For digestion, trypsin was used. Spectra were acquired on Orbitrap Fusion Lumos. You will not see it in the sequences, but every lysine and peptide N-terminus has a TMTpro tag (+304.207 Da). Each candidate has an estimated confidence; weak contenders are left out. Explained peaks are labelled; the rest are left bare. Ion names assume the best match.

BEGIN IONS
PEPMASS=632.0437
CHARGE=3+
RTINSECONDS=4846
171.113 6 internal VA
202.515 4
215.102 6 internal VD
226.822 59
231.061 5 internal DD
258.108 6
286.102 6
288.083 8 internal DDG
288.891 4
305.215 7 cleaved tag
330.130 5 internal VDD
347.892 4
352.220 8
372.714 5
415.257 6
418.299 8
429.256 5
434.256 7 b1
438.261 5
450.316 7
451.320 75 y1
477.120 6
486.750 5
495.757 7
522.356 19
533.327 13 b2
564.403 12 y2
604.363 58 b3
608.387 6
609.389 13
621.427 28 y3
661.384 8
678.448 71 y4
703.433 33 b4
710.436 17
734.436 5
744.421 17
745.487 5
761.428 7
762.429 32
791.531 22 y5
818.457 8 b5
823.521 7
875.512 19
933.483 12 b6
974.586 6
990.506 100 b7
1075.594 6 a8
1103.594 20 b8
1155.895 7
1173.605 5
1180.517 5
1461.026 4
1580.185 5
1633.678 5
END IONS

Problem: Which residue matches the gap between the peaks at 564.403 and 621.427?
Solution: Taking the difference yields 57.024, in agreement with glycine (G), residue mass 57.021.

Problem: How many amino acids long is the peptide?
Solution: Residues: 13.

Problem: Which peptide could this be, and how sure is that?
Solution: EVAVDDGILGGLK (prob. 0.99)
Likely interfering peptide: IADGTIVTSDVADAAITSAK/4 at m/z 632.61, with 522.356 [y2]; 609.389 [y3]; 661.384 [b4]; 710.436 [y4]; 762.429 [b5]; 823.521 [y5]; 875.512 [b6]; 974.586 [b7]